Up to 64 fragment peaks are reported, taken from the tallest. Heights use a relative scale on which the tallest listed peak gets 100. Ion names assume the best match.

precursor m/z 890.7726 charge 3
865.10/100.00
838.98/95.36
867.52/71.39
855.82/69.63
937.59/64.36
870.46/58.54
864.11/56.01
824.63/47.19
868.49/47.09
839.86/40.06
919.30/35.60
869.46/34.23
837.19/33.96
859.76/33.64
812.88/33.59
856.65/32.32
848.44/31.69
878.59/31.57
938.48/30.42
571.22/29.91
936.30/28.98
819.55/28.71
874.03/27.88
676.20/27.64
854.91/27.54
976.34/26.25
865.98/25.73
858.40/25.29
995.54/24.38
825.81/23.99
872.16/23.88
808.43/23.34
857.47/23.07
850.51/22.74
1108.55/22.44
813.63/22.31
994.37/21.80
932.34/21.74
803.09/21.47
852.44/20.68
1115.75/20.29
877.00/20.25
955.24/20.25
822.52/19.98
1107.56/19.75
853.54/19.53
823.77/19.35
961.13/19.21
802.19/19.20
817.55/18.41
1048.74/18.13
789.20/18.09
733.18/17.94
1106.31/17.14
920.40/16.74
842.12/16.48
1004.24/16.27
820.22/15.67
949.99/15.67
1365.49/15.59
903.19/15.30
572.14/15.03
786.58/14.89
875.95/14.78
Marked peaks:
| m/z | ion |
|---|---|
| 676.20 | y6 |
| 789.20 | y7 |
| 936.30 | y8 |
| 1106.31 | y10 |
| 838.98 | y15 2+ |
| 867.52 | y16 2+ |
| 903.19 | y17 2+ |
| 937.59 | b8 |
| 994.37 | b9 |
| 571.22 | y5-H2O |
| 848.44 | b7-H2O |
| 572.14 | y5-H2O iso1 |
| 938.48 | b8 iso1 |
First choice: [+57.0215]-ERIPEALAGPPNDFGLFLSDDDPK (25%)

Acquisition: Protease for the digest: trypsin. Precursors were fragmented using CID. Fragment m/z values are accurate only to about 0.5.